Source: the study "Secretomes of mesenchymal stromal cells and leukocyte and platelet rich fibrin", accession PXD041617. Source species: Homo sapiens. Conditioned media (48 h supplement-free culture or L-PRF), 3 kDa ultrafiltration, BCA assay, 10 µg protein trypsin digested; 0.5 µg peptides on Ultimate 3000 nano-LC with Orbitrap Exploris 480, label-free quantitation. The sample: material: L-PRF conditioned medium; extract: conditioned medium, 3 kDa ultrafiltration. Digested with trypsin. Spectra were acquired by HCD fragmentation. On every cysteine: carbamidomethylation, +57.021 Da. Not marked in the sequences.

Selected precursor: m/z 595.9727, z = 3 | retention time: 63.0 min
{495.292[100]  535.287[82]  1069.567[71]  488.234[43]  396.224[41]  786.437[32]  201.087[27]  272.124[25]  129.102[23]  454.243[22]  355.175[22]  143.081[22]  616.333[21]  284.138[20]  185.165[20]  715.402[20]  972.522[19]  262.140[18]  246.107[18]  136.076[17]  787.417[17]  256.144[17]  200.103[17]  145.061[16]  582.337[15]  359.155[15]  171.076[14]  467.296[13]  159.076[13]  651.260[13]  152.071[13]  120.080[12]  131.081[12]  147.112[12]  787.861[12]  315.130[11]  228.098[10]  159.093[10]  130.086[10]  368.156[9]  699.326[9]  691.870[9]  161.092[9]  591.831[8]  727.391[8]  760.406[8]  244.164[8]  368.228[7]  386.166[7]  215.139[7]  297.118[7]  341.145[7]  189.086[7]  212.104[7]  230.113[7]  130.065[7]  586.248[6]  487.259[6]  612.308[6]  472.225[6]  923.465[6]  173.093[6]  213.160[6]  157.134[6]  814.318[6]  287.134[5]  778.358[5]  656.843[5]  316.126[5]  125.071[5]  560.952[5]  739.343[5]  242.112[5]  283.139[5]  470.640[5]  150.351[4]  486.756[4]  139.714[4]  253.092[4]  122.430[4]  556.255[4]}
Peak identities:
147.11	y1 +K
262.14	y2 +D
488.23	y4 +PE
616.33	y5 +K
715.40	y6 +V
786.44	y7 +A
972.52	y8 +W
486.76	y8++
1069.57	y9 +P
535.29	y9++
591.83	y10++ +L
691.87	y12++ +AE
727.39	y13++ +A
145.06	b2 +SG
246.11	b3 +T
129.10	y1-H2O
130.09	y1-NH3
228.10	b3-H2O
315.13	b4-H2O
386.17	b5-H2O
586.25	b7-H2O
699.33	b8-H2O
212.10	internal SAA-H2O
230.11	internal SAA
272.12	internal AAE
355.18	internal PWA
359.16	internal SAAE
454.24	internal PWAV
582.34	internal PWAVK
159.09	imm(W)
Best hit: SGTSAAELPWAVKPEDK
How sure: almost certain
Runners-up: none in contention
Molecular formula: C79H124N20O27
Precursor error: +1.0 ppm
Share of listed intensity explained: 50%
Bond coverage: 13 of 16
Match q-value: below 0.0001
Species: Homo sapiens
Neutral mass: 1784.896 Da
Termini: one end was not made by the enzyme
Order not shown by the fragments: S1-G2, A6-E7, P14-E15